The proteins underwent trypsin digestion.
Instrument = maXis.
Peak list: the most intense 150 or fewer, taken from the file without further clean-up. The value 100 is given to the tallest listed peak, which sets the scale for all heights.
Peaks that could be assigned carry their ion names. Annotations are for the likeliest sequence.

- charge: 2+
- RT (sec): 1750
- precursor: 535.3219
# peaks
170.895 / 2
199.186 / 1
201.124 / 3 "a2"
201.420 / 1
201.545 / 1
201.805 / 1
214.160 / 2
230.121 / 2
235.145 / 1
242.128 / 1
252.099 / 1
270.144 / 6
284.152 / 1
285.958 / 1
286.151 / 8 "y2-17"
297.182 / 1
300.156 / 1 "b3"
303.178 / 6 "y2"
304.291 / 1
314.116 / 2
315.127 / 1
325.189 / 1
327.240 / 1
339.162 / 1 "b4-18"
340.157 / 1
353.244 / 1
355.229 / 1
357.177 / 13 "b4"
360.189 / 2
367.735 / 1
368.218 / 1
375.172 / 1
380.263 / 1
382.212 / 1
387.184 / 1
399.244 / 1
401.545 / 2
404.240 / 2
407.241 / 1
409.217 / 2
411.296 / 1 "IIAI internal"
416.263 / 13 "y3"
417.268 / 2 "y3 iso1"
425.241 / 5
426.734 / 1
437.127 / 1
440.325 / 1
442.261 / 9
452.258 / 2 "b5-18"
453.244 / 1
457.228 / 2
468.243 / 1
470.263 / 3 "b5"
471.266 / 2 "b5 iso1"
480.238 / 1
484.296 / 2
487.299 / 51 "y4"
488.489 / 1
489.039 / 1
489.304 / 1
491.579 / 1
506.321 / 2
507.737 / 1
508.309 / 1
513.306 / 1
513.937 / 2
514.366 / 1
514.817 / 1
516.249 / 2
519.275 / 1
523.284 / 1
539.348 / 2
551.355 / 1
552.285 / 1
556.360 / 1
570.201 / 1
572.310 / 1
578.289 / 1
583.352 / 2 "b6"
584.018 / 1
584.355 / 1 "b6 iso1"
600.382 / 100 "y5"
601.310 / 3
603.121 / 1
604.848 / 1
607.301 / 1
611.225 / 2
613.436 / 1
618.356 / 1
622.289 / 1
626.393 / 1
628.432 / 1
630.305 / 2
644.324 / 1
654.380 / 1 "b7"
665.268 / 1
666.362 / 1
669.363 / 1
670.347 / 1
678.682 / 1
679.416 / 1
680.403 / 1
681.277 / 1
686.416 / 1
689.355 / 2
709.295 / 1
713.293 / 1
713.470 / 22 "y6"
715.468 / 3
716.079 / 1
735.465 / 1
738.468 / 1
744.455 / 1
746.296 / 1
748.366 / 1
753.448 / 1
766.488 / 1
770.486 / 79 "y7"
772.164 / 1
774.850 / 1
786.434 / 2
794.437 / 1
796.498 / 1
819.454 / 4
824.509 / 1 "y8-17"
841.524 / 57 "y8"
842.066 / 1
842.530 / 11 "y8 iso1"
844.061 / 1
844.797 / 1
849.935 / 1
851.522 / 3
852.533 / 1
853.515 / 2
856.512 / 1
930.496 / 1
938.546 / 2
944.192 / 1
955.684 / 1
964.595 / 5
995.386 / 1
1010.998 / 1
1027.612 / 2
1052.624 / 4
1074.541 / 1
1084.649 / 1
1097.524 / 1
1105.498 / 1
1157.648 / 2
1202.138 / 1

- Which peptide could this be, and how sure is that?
  DLAGIIAIQR (prob. 99%)

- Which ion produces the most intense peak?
  m/z 600.382 represents y5, namely the last 5 residues (IAIQR), charge 1+.